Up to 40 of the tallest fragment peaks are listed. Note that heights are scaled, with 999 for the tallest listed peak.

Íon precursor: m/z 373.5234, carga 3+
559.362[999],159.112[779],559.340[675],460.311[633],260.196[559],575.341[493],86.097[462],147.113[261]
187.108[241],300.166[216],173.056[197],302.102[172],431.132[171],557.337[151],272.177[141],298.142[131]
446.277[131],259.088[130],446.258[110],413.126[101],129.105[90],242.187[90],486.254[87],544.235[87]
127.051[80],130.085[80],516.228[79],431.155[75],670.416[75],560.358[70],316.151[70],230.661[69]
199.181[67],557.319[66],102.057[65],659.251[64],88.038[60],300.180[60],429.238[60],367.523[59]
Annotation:
  147.113 y1 +K
  260.196 y2 +I
  460.311 y4 +SL
  230.661 y4^2
  575.341 y5 +D
  173.056 b2 +GD
  302.102 b3 +E
  431.132 b4 +E
  544.235 b5 +L
  659.251 b6 +D
  130.085 y1-NH3
  242.187 y2-H2O
  557.337 y5-H2O
  670.416 y6-H2O
  413.126 b4-H2O
  516.228 a5
  367.523 parent-H2O^3
  298.142 int LDS-H2O
  316.151 int LDS
  429.238 int LDSL
  86.097 L/I immonium
  88.038 D immonium
Best hit: GDEELDSLIK (prob. 99%)
PTMs: none; Chemical formula: C47H79N11O20; Error: -1.7 ppm; Matched intensity: 50%; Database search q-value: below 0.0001; Observed mass: 1117.548 Da; Order not shown by the fragments: G1-D2, S7-L8

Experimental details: organism=Homo sapiens. Sample details: material: induced pluripotent stem cells; strain: 32R1-P32. Digestion enzyme: trypsin. Source instrument: TripleTOF 5600.